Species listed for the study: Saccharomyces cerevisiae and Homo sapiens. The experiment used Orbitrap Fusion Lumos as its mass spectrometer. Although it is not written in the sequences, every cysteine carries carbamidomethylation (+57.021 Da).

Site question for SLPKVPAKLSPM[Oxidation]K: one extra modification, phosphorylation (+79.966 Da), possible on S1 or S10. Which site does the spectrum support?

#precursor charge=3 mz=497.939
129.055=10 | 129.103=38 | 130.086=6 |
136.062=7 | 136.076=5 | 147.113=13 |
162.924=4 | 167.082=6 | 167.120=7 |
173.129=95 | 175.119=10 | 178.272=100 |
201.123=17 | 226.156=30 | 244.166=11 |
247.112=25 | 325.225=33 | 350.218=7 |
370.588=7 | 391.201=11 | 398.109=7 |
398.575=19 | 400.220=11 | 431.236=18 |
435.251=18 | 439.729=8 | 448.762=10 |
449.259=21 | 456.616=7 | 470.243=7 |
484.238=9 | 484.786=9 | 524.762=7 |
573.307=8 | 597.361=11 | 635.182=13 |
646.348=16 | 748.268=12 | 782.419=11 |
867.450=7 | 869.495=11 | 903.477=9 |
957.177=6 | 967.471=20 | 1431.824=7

b2 at 201.123, y11++ at 646.348 and y8 at 967.471: consistent with S10, not with S1. Modification site S10, peptide SLPKVPAKLS[Phospho]PM[Oxidation]K.

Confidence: almost certain
Peak identities: 173.129 = a2, 129.103 = y1-H2O, 325.225 = internal PKV, 967.471 = y8, 435.251 = y8-H3PO4++, 431.236 = y11+++, 201.123 = b2, 646.348 = y11++, 147.113 = y1, 869.495 = y8-H3PO4, 391.201 = y3, 597.361 = y11-H3PO4++, 484.786 = y9-H3PO4++, 484.238 = y8++, 903.477 = y8-CH4SO, 573.307 = y5-H3PO4, 524.762 = y9-H2O++, 130.086 = y1-NH3